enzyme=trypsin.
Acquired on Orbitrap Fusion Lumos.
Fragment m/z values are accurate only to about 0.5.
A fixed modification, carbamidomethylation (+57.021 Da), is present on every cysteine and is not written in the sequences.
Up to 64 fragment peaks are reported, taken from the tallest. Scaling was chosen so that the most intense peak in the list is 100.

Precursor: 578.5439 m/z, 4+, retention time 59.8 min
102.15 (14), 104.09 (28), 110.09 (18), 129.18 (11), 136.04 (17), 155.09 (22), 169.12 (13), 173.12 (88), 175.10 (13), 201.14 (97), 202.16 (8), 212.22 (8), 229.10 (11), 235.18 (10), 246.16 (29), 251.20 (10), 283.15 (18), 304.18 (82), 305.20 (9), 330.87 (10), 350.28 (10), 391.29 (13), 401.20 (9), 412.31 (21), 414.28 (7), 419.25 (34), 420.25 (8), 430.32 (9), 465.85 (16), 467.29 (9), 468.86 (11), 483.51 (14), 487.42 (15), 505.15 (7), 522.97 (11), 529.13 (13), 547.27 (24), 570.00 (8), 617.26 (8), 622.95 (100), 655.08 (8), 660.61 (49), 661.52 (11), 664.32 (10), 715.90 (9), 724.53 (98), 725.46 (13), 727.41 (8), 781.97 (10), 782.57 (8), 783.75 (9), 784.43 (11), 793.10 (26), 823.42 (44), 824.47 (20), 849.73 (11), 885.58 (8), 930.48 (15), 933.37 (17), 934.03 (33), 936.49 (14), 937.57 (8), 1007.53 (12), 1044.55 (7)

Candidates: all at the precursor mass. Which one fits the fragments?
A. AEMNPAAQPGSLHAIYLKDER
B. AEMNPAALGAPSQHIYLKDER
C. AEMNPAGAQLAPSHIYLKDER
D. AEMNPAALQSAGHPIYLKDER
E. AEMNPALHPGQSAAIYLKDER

Option E.

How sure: near certain, 99%
Ion assignments: 622.95: y17^3 | 724.53: y13^2 | 201.14: b2 | 173.12: a2 | 304.18: y2 | 660.61: y18^3 or y5 | 823.42: y6 | 419.25: y3 | 104.09: imm(M) | 793.10: y14^2 | 547.27: y4 | 412.31: y6^2 | 824.47: y6 iso1 | 110.09: imm(H) | 136.04: imm(Y) | 936.49: y7 | 175.10: y1 | 1007.53: y8 | 468.86: y7^2 | 849.73: y15^2 | 330.87: y5^2 | 401.20: y3-H2O | 617.26: b12^2 | 727.41: b7 | 420.25: y3 iso1 | 937.57: y7 iso1